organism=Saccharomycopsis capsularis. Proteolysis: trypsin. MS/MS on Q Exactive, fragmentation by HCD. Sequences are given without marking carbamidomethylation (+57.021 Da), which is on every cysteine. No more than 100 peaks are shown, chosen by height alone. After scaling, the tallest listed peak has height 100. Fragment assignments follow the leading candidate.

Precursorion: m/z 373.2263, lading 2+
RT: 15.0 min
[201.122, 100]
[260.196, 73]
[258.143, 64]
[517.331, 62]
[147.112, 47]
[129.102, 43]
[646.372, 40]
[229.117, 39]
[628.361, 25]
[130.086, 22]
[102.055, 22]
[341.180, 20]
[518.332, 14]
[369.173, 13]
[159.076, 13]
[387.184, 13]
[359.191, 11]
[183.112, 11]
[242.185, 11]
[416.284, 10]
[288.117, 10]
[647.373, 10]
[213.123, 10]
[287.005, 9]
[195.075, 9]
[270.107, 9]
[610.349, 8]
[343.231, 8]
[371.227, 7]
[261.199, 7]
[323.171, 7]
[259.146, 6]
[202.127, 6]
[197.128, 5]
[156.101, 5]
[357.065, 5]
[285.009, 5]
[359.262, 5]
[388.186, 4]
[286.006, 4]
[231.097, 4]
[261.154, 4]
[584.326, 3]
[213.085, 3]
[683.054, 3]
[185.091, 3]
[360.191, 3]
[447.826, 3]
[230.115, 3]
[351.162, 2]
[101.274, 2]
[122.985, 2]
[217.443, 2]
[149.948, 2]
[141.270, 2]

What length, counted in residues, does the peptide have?
Residue count: 7.

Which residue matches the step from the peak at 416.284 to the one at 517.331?
They sit 101.047 apart, and that matches threonine (T) (residue mass 101.048).

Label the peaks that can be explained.
y1 at 147.112; y2 at 260.196; y3 at 359.262; y4 at 416.284; y5 at 517.331; y6 at 646.372; b2 at 229.117; b4 at 387.184; y1-18 at 129.102; y1-17 at 130.086; y2-18 at 242.185; y6-18 at 628.361; b4-18 at 369.173; a2 at 201.122; a4 at 359.191; int TG at 159.076; int ET-18 at 213.085; int ET at 231.097; int TGV at 258.143; int ETG-18 at 270.107; int ETG at 288.117; int TGVI at 371.227; Imm-E at 102.055; a2 13C at 202.127; int TGV 13C at 259.146; y2 13C at 261.199; a4 13C at 360.191; b4 13C at 388.186; y5 13C at 518.332; y6 13C at 647.373

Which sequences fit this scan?
VETGVIK
Probability: 99%

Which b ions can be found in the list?
b2 and b4.

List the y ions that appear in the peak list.
y1, y2, y3, y4, y5 and y6.

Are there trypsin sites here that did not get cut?
No missed cleavages.